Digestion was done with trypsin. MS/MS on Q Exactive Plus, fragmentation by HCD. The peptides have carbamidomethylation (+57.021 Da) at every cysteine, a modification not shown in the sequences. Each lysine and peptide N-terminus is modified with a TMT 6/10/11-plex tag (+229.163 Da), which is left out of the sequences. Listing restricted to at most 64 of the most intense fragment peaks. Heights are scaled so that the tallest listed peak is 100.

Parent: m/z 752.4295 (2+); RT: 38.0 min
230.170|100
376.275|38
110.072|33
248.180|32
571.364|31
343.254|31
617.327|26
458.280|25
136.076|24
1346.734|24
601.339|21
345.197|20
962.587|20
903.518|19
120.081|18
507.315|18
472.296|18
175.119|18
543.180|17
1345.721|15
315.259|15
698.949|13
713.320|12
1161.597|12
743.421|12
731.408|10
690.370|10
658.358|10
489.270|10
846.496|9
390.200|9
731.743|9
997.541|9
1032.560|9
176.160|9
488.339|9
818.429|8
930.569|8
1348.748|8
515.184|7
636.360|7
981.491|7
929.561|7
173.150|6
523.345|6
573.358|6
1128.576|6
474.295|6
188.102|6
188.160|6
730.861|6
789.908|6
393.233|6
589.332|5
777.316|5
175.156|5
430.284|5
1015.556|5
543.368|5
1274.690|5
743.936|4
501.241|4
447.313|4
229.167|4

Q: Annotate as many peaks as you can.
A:
230.170 → intact tag
376.275 → y1
343.254 → b1
601.339 → b3
903.518 → y6
507.315 → y2
472.296 → b2
315.259 → a1
1161.597 → y8
743.421 → parent-H2O++
658.358 → b4
846.496 → y5
997.541 → b7
1032.560 → y7
636.360 → y3
1128.576 → b8

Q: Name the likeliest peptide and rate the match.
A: IEEGPLEMK (99%)

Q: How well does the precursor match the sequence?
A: Compared with the calculated m/z (752.4283), the error amounts to +1.6 ppm.